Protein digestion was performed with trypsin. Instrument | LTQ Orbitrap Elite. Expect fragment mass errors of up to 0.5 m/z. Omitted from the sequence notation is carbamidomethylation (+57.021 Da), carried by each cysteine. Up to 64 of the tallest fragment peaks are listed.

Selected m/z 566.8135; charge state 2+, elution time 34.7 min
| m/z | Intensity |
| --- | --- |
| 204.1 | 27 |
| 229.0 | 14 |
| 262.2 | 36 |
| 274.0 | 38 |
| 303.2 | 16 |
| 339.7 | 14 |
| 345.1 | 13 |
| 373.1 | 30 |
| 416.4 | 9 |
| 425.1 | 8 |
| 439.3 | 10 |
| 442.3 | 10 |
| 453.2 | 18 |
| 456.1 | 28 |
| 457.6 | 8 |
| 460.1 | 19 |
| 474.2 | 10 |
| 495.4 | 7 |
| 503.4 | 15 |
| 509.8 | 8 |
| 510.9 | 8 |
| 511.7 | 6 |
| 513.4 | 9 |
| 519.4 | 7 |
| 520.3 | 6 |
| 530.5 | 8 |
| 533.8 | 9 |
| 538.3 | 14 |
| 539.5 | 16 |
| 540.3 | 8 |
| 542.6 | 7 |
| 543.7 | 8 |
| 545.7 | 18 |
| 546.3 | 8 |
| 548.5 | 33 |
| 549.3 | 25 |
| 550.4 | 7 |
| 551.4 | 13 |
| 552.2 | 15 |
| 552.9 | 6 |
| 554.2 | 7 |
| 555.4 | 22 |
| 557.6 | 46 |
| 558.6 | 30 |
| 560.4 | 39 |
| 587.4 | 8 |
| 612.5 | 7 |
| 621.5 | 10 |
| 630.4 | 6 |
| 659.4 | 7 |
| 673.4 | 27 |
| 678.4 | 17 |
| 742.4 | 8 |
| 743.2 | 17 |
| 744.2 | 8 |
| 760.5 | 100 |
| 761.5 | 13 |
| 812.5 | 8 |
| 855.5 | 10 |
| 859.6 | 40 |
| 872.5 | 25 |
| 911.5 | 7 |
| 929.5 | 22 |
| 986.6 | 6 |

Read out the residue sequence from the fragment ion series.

Since the precursor at m/z 566.8135 has charge 2+, its neutral mass is 1131.612 Da.

Starting from water plus a proton (19.018), the y series reads from the C-terminus:
y2 204.1: +185.1 = a gap (could be A + N, or G + K/Q, in either order)
y3 303.2: +99.1 = V
y4 416.4: +113.2 = L/I
y5 503.4: +87.0 = S
y6 560.4: +57.0 = G
y7 673.4: +113.0 = L/I
y8 760.5: +87.1 = S
y9 859.6: +99.1 = V
The gap from the last y ion to the whole peptide (MH+) is 273.0, which corresponds to a gap (could be C(+57.02) + L/I, or S + W, in either order)

b ladder, read from the N-terminal end, beginning with a proton (1.007):
b 274.0: +273.0 = a gap (could be C(+57.02) + L/I, or S + W, in either order)
b 373.1: +99.1 = V
b 460.1: +87.0 = S
b 630.4: +170.3 = a gap (could be A + V, or G + L/I, in either order)
b 929.5: +299.1 = a gap (could be L/I + W, in either order)
b 986.6: +57.1 = G
Last b ion to MH+ minus water: 128.0 = K/Q

These steps get as far as [273.0 Da]VSLGSLVG(K/Q), leaving the gaps open. Any L could be I.

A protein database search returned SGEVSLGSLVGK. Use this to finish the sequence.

- SGE: calculated 273.096, observed 273.0
Calculated mass 1131.614 Da; observed 1131.612 Da.

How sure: 99%
Assignments:
y8: 760.5
p-H2O++: 557.6
y9: 859.6
y6: 560.4
b3: 274.0
b4: 373.1
y2: 204.1
y7: 673.4
b10: 929.5
b5: 460.1
y3: 303.2
y5: 503.4
a4: 345.1
y8 isotope: 761.5
b5-H2O: 442.3
y4: 416.4
b9-H2O: 812.5
y8-H2O: 742.4
b10-H2O: 911.5
b11: 986.6
b7: 630.4